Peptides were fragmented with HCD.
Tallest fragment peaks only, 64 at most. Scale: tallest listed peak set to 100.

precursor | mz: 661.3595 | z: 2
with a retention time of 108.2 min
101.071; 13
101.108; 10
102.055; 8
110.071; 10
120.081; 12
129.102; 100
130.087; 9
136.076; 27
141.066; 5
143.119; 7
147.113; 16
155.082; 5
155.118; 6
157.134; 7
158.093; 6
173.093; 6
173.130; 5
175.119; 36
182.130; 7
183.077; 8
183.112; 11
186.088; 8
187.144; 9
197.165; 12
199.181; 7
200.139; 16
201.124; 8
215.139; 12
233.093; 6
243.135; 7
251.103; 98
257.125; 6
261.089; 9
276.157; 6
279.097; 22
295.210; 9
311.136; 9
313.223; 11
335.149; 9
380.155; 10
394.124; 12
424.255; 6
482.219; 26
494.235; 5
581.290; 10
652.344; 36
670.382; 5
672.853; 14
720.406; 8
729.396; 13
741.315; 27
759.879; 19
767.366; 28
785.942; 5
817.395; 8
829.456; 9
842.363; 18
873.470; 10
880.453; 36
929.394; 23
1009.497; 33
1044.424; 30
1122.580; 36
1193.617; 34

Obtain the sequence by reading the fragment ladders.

The precursor sits at m/z 661.3595 with charge 2+, so the neutral mass is 1320.704 Da.

The y-ion series, read from the C-terminus, with a start of 19.018 (water plus a proton):
y1 175.119: +156.101 = R
y? 652.344: +477.225 = a gap, left open
y? 767.366: +115.022 = D
y? 880.453: +113.087 = L/I
y? 1009.497: +129.044 = E
y? 1122.580: +113.083 = L/I
y? 1193.617: +71.037 = A
Taking the last y ion from MH+ leaves 128.09 = K

b-ion series, N-terminus onward, starting at 1.007 (a proton):
b2 200.139: +199.132 = a gap that could be A + K
b3 313.223: +113.084 = L/I
b? 670.382: +357.159 = a gap, left open

Reading, N- to C-terminus: KALELD[477.225 Da]R (unresolved stretches are given as masses). L is written for L/I.

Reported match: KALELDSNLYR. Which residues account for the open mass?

477.225 = SNLY (calculated 477.222)
The whole peptide comes to 1320.704 Da, against 1320.704 measured.

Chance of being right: 0.99
Ion assignments:
* 175.12 = y1
* 652.34 = y5
* 767.37 = y6
* 880.45 = y7
* 1009.50 = y8
* 1122.58 = y9
* 1193.62 = y10
* 200.14 = b2
* 313.22 = b3
* 670.38 = b6
* 158.09 = y1-NH3
* 182.13 = b2-H2O
* 183.11 = b2-NH3
* 295.21 = b3-H2O
* 424.26 = b4-H2O
* 101.11 = a1
* 102.06 = immonium E
* 136.08 = immonium Y